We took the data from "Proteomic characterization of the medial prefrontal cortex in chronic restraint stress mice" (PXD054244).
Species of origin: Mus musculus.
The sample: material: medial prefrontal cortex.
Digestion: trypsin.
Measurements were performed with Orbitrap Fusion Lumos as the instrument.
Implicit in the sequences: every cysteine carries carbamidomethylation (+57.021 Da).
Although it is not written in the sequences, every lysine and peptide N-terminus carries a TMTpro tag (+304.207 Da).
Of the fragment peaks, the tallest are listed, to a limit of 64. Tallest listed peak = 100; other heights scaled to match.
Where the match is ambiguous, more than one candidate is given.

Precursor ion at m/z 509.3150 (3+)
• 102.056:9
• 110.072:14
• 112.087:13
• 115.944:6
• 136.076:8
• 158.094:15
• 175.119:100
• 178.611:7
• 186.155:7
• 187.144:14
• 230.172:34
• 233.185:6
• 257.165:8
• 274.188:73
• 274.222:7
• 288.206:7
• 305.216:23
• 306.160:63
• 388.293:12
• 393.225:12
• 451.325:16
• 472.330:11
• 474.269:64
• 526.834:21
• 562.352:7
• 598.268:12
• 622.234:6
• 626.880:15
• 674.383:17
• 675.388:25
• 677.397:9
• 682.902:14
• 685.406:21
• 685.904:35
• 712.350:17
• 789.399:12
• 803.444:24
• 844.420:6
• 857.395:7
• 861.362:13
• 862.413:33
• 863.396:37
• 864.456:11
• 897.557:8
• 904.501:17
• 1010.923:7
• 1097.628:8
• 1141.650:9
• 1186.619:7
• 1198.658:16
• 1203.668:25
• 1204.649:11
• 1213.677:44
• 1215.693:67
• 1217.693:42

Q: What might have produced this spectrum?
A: KSIDAEVR
Confidence: near certain

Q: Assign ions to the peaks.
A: 102.06 (imm E) | 112.09 (imm R-NH3) | 158.09 (y1-NH3) | 175.12 (y1) | 257.17 (y2-NH3) | 274.19 (y2) | 305.22 (whole tag) | 474.27 (y4) | 526.83 (b4++) | 562.35 (b5++) | 626.88 (b6++)

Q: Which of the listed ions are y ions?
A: y1, y2 and y4.

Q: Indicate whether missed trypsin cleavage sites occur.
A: Uncut after K1; total 1.